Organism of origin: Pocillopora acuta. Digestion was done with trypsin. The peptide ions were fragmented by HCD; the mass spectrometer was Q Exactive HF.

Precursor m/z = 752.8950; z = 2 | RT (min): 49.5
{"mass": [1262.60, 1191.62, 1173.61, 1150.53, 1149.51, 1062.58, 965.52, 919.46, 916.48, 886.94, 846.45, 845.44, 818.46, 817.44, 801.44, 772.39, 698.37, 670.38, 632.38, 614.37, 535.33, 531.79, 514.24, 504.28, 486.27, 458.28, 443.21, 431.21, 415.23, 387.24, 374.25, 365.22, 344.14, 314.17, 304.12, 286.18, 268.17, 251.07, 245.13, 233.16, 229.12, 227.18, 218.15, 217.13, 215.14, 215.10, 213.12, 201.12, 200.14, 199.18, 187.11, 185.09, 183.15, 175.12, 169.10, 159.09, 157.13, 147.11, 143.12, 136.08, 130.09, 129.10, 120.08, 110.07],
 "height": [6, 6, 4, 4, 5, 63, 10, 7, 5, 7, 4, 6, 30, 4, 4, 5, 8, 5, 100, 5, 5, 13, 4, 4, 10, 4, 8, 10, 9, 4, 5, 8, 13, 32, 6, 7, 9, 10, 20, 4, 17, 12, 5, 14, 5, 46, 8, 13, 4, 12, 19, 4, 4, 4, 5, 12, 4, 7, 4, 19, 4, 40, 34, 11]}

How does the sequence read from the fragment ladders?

Taking the precursor at m/z 752.8950 with its charge of 2+, we get a neutral mass of 1503.775 Da.

y series, C-terminal residue first, counted from water plus a proton (19.018):
y1 147.11: +128.09 = K
y2 218.15: +71.04 = A
y3 365.22: +147.07 = F
y5 535.33: +170.11 = a gap that could be A + V, or G + L/I
y6 632.38: +97.05 = P
y7 818.46: +186.08 = W
y8 965.52: +147.06 = F
y9 1062.58: +97.06 = P
y10 1191.62: +129.04 = E
Whole peptide (MH+) minus the last y ion: 313.16 = residues left unassigned

b series, N-terminal end first, starting from the mass of a proton (1.007):
b2 215.10: +214.09 = a gap that could be D + V
b3 314.17: +99.07 = V
b4 443.21: +129.04 = E

Reading, N- to C-terminus: [214.09]VEPFWP[170.11]FAK (unresolved stretches are given as masses).

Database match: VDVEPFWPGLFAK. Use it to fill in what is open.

VD weighs 214.095, for the gap of 214.09.
GL weighs 170.106, for the gap of 170.11.
Calculated mass 1503.776 Da; observed 1503.775 Da.

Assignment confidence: 99%
Peak annotations:
147.11 y1
218.15 y2
365.22 y3
535.33 y5
632.38 y6
818.46 y7
965.52 y8
1062.58 y9
531.79 y9^2
1191.62 y10
215.10 b2
314.17 b3
443.21 b4
129.10 y1-H2O
130.09 y1-NH3
200.14 y2-H2O
201.12 y2-NH3
1173.61 y10-H2O
187.11 a2
286.18 a3
217.13 internal PF-CO
229.12 internal VE
245.13 internal PF
268.17 internal PGL
344.14 internal DVE
431.21 internal PFW
486.27 internal PGLFA
698.37 internal PFWPGL
120.08 Imm-F
159.09 Imm-W
Likely co-fragmented peptide: IIFLPSVNLLDDFPEKENR (3+), giving y1 175.12, b2 227.18, b3 374.25, y6 772.39, y7 919.46, y10 1262.60